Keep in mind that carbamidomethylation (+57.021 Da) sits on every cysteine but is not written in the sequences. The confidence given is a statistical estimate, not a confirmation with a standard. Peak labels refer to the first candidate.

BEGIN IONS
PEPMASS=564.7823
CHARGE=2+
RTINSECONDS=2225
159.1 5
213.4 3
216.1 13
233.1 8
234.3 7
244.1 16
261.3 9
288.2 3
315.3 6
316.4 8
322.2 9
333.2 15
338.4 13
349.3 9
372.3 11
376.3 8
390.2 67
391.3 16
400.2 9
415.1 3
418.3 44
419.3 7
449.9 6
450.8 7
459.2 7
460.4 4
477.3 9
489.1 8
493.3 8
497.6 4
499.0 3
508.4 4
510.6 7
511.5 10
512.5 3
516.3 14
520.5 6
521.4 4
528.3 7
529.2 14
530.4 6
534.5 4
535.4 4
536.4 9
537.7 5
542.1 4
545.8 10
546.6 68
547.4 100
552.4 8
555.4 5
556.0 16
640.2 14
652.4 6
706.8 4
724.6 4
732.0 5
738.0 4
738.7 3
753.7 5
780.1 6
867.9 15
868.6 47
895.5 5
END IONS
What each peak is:
349.3  y3
477.3  y4
640.2  y5
868.6  y7
261.3  b2
376.3  b3
652.4  b5
895.5  b7
233.1  a2
556.0  parent-H2O 2+
Leading candidate: FIDLYQN(+0.98)SK (95%)
Monoisotopic mass: 1127.5499 Da
Mass error: +0.1 ppm
Backbone bonds with an ion: 6 of 8
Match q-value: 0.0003
Observed mass: 1127.550 Da

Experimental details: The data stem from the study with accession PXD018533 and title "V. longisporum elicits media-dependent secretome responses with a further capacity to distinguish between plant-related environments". The material is from Verticillium longisporum. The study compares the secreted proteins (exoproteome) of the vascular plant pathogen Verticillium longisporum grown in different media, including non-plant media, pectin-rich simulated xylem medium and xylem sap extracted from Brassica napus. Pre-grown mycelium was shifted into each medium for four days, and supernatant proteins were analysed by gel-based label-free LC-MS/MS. Sample details: strain: Vl43; material: culture supernatant (exoproteome); medium: simulated xylem medium; time: 4 days in test medium after 4 days pre-culture. The sample was digested using trypsin. For these measurements the instrument was LTQ Orbitrap Velos and fragmentation was done by CID. Expect fragment mass errors of up to 0.5 m/z.